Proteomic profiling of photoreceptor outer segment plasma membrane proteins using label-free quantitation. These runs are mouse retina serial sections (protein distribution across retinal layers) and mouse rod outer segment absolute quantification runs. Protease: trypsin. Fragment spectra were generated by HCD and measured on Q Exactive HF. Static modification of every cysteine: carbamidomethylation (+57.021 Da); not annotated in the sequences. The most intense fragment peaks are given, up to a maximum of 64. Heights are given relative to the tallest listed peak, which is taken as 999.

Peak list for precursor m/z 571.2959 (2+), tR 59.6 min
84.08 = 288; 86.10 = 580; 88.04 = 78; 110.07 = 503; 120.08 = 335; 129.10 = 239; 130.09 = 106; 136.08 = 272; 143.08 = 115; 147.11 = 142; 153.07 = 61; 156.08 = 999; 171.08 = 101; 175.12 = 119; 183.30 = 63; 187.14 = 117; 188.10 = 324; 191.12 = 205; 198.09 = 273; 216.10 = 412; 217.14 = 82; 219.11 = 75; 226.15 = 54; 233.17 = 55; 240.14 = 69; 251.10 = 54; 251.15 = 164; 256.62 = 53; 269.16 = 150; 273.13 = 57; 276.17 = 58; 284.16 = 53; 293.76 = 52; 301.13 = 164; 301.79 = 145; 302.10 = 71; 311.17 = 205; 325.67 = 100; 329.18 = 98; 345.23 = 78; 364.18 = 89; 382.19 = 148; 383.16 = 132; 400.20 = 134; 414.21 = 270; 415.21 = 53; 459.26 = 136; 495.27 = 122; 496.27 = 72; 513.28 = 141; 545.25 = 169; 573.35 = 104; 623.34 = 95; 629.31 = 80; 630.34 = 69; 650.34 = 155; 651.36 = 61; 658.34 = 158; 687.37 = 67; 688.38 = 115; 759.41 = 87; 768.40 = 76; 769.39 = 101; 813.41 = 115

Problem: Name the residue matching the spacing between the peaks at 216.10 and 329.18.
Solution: Peak-to-peak difference 113.08; matches leucine or isoleucine (L/I), residue mass 113.08.

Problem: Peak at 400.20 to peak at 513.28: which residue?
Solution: The gap is 113.08, which matches leucine or isoleucine (L/I), residue mass 113.08.

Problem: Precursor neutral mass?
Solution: Computed: 1140.577 Da. Method: (m/z − 1.00728) × 2.

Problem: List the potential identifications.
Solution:
1) NTIYHLMLH (prob. 99%)

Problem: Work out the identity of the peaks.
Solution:
86.10,imm(L/I)
110.07,imm(H)
136.08,imm(Y)
156.08,y1
188.10,a2
198.09,b2-H2O
216.10,b2
251.15,y2-H2O
269.16,y2
273.13,int. YH-CO
301.13,int. YH
311.17,b3-H2O
325.67,y5 2+
329.18,b3
382.19,y3-H2O
400.20,y3
414.21,int. IYH
495.27,y4-H2O
513.28,y4
545.25,int. YHLM
629.31,b5
650.34,y5
813.41,y6

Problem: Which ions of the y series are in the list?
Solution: y1, y2, y3, y4, y5 and y6.

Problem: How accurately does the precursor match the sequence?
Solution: The calculated value is m/z 571.2948, and the resulting error is +2.0 ppm.